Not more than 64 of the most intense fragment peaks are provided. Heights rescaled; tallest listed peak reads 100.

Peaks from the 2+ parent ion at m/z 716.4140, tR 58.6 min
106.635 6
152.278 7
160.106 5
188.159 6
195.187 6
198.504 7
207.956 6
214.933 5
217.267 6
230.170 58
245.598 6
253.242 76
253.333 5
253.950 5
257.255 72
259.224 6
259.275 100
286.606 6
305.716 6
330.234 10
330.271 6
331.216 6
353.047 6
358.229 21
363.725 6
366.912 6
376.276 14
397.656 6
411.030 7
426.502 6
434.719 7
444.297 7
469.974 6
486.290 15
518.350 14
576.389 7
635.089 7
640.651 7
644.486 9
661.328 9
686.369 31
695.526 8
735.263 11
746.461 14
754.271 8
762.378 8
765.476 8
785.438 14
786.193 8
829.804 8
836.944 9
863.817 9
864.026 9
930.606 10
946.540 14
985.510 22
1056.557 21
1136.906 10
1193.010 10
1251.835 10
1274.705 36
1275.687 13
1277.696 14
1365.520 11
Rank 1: (tmt)-QQAEVEAAK(tmt)
Assignment confidence: 99%
Mods: a TMT 6/10/11-plex tag on the N-terminus and a TMT 6/10/11-plex tag on K9 | Calculated mass: 1430.8135 Da | Matched intensity: 28% | Bonds covered: 7 of 8 | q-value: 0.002 | From protein: Vacuolar protein sorting-associated protein 13A/C (MGAL_10B070249, A0A8B6GML2) | Position in protein: 403-411 | Precursor neutral mass: 1430.813 Da | Order taken from the database: A3-E4
Annotated peaks: 376.276 -> y1 | 518.350 -> y3 | 746.461 -> y5 | 946.540 -> y7 | 358.229 -> b1 | 486.290 -> b2 | 686.369 -> b4 | 785.438 -> b5 | 985.510 -> b7 | 1056.557 -> b8 | 330.234 -> a1 | 230.170 -> intact tag

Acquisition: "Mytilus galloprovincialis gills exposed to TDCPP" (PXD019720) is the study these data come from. The analysed material came from Mytilus galloprovincialis. Sample details: run type: fraction series; material: gills; mixed conditions: control, solvent control (acetone) and TDCPP 10 µg/L at 7 and 28 days; extract: high pH reversed-phase peptide fraction; fraction: fraction 2. Proteolysis: trypsin. Instrument of acquisition: LTQ Orbitrap Elite.